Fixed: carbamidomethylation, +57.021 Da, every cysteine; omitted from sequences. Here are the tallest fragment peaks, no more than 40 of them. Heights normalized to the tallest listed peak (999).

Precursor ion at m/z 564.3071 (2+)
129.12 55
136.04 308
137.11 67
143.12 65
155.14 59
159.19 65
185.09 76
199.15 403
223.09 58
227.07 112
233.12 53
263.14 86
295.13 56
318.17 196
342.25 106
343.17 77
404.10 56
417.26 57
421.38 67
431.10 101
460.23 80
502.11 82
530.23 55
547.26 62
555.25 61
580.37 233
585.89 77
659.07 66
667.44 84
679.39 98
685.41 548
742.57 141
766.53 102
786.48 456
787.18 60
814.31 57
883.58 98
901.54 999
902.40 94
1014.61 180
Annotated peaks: 185.09 (y1 +R[+10.0083]) | 460.23 (y3 +FQ) | 685.41 (y5 +PQ) | 786.48 (y6 +T) | 901.54 (y7 +D) | 1014.61 (y8 +I) | 227.07 (b2 +II) | 342.25 (b3 +D) | 667.44 (y5-H2O) | 883.58 (y7-H2O) | 199.15 (a2) | 555.25 (parent-H2O(2+)) | 902.40 (y7 M+1)
Match: IIDTPQFQR[+10.0083]
Match probability: 99%
Calculated mass: 1126.6010 Da | Explained intensity: 57% | Cleavages seen: 6 of 8 | Protein match: Deoxynucleoside triphosphate triphosphohydrolase SAMHD1 (SAMHD1, Q9Y3Z3) | Taxon: Homo sapiens

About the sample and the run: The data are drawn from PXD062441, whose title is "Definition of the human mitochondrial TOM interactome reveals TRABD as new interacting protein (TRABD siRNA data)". The sample material stems from Homo sapiens. Sample details: strain: HEK293 Flp-In T-REx; material: whole cell lysate; medium: SILAC DMEM high glucose with 10% dialyzed FBS; time: 72 h after siRNA transfection; silac mix: TRABD siRNA versus non-targeting siRNA. Proteins were subjected to digestion with trypsin. The measurements used Orbitrap Ascend as the mass spectrometer and HCD for fragmentation. The fragment scans are low resolution (about ±0.5 m/z).